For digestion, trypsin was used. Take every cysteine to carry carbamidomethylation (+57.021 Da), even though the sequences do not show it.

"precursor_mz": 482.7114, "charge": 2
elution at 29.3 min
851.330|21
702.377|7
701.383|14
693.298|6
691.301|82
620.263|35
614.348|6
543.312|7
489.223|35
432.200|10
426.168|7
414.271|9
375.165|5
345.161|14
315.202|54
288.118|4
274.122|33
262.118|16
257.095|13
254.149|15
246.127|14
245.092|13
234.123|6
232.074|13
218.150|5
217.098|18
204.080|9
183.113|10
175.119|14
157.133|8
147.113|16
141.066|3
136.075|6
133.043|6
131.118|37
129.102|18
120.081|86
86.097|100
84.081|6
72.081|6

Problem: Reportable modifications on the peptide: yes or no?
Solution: No.

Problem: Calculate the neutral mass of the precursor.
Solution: 963.408 Da, from (m/z − 1.00728) × 2.

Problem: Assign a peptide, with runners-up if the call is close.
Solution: {"ICAMGPCR": "99%"}

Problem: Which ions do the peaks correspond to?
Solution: imm L/I at 86.10; imm C(cam) at 133.04; y1+ at 175.12; int CA-CO at 204.08; int CA at 232.07; a2+ at 246.13; b2+ at 274.12; b3+ at 345.16; y7++ at 426.17; y3+ at 432.20; y4+ at 489.22; y5+ at 620.26; y6+ at 691.30; y7+ at 851.33

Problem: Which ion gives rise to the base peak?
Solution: The annotation at m/z 86.097 is imm L/I, which stands for the immonium ion of leucine or isoleucine.